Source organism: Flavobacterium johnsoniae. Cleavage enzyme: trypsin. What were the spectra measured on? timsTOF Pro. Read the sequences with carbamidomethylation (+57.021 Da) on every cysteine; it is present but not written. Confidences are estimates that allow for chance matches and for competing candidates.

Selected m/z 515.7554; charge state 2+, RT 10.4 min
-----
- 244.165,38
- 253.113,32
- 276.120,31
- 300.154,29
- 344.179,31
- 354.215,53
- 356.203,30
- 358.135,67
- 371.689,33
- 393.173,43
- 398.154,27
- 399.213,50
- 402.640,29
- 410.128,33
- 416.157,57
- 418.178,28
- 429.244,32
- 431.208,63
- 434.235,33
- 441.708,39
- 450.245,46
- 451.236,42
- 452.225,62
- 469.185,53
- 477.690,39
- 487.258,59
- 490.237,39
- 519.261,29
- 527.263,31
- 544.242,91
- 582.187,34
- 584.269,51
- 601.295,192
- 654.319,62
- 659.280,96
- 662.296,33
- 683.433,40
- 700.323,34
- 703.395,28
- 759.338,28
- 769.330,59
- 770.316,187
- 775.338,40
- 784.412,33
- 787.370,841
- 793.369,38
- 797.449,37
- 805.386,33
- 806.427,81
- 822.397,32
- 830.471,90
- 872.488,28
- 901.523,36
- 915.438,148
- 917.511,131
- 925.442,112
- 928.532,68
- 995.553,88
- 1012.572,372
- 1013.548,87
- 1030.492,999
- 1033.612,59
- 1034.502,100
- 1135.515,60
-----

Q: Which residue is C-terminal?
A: Lysine [K].

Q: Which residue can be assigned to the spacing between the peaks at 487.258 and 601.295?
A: Gap of 114.037 observed, consistent with residue mass 114.043 for asparagine (N).

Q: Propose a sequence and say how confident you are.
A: {"DKWNDQPK": "very high"}

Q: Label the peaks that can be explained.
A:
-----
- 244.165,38 y2
- 253.113,32 unassigned
- 276.120,31 unassigned
- 300.154,29 unassigned
- 344.179,31 unassigned
- 354.215,53 y3-H2O
- 356.203,30 unassigned
- 358.135,67 NDQ internal
- 371.689,33 unassigned
- 393.173,43 unassigned
- 398.154,27 unassigned
- 399.213,50 unassigned
- 402.640,29 unassigned
- 410.128,33 unassigned
- 416.157,57 WND internal
- 418.178,28 unassigned
- 429.244,32 unassigned
- 431.208,63 unassigned
- 434.235,33 unassigned
- 441.708,39 unassigned
- 450.245,46 unassigned
- 451.236,42 unassigned
- 452.225,62 unassigned
- 469.185,53 unassigned
- 477.690,39 unassigned
- 487.258,59 y4
- 490.237,39 unassigned
- 519.261,29 unassigned
- 527.263,31 unassigned
- 544.242,91 b4
- 582.187,34 unassigned
- 584.269,51 y5-NH3
- 601.295,192 y5
- 654.319,62 unassigned
- 659.280,96 b5
- 662.296,33 unassigned
- 683.433,40 unassigned
- 700.323,34 unassigned
- 703.395,28 unassigned
- 759.338,28 unassigned
- 769.330,59 b6-H2O
- 770.316,187 b6-NH3
- 775.338,40 unassigned
- 784.412,33 unassigned
- 787.370,841 y6
- 793.369,38 unassigned
- 797.449,37 unassigned
- 805.386,33 unassigned
- 806.427,81 unassigned
- 822.397,32 unassigned
- 830.471,90 unassigned
- 872.488,28 unassigned
- 901.523,36 unassigned
- 915.438,148 unassigned
- 917.511,131 unassigned
- 925.442,112 unassigned
- 928.532,68 unassigned
- 995.553,88 unassigned
- 1012.572,372 unassigned
- 1013.548,87 unassigned
- 1030.492,999 parent
- 1033.612,59 unassigned
- 1034.502,100 unassigned
- 1135.515,60 unassigned
-----